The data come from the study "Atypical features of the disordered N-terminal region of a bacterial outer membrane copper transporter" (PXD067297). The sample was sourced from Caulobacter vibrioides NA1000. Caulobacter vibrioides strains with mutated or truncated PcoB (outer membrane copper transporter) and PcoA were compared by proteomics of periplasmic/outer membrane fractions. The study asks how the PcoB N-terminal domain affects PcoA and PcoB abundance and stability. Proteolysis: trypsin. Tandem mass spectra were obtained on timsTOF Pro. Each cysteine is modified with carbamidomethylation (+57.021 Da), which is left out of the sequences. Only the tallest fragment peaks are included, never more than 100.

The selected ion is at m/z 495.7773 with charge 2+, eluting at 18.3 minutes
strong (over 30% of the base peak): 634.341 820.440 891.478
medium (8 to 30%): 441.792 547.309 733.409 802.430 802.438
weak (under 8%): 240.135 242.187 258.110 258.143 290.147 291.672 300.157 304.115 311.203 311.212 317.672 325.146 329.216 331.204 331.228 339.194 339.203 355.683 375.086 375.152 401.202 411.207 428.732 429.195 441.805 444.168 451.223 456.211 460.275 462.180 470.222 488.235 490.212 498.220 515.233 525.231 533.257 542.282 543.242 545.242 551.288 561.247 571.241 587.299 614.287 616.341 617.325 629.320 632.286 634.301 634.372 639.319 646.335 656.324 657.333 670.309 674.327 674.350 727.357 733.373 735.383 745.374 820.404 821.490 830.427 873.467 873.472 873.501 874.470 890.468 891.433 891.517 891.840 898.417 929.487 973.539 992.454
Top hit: VASVSSEALK
Probability: 0.99
Alternative assignments: -
Mods: none | Molecular formula: C42H75N11O16 | Precursor error: +0.7 ppm | Intensity explained: 63% | Bonds covered: 6 of 9 | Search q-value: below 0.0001 | Protein's organism: Caulobacter vibrioides | Measured neutral mass: 989.540 Da | Order not fixed by the main ion series: E7-K10
Peak identities: 240.135 (b3-H2O), 242.187 (y2-H2O), 258.143 (b3), 304.115 (internal SSE), 317.672 (y6^2), 339.203 (b4-H2O), 375.152 (internal SSEA), 401.202 (internal SEAL), 460.275 (y4), 547.309 (y5), 634.341 (y6), 733.409 (y7), 802.430 (y8-H2O), 820.440 (y8), 873.467 (y9-H2O), 891.478 (y9)